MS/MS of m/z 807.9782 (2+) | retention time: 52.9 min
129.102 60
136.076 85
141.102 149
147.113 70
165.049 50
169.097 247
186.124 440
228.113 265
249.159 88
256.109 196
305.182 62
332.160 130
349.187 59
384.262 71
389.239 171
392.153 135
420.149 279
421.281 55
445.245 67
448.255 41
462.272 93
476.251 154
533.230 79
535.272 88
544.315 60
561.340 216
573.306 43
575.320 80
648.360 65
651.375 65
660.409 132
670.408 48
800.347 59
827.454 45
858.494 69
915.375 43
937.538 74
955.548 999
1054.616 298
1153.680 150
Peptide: IYK[+57.0215]VVPPILTETGK
Confidence in the match: about even, 45%
Could also be: [+57.0215]-IYKVVPPILTETGK, less likely, 25%; other, less likely, 30%
Localization is not certain.
Neutral mass: 1613.942 Da
Assigned peaks under the best match: 129.10 -> y1-18; 136.08 -> Imm-Y; 147.11 -> y1; 186.12 -> y2-18; 249.16 -> a2; 305.18 -> y3; 349.19 -> int YK[+57.0215]; 384.26 -> int K[+57.0215]VV; 421.28 -> int PPIL; 445.25 -> b3-17; 448.26 -> int YK[+57.0215]V; 462.27 -> b3; 535.27 -> y5; 544.32 -> b4-17; 561.34 -> b4; 648.36 -> y6; 651.38 -> int PPILTE; 660.41 -> b5; 858.49 -> y8; 937.54 -> y9-18; 955.55 -> y9; 1054.62 -> y10; 1153.68 -> y11

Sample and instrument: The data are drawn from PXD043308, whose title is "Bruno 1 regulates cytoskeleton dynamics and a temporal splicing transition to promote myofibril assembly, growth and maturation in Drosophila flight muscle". Species: Drosophila melanogaster. The sample: material: flight muscle. The proteins had been digested by trypsin. Recorded with HCD fragmentation (instrument: Q Exactive HF).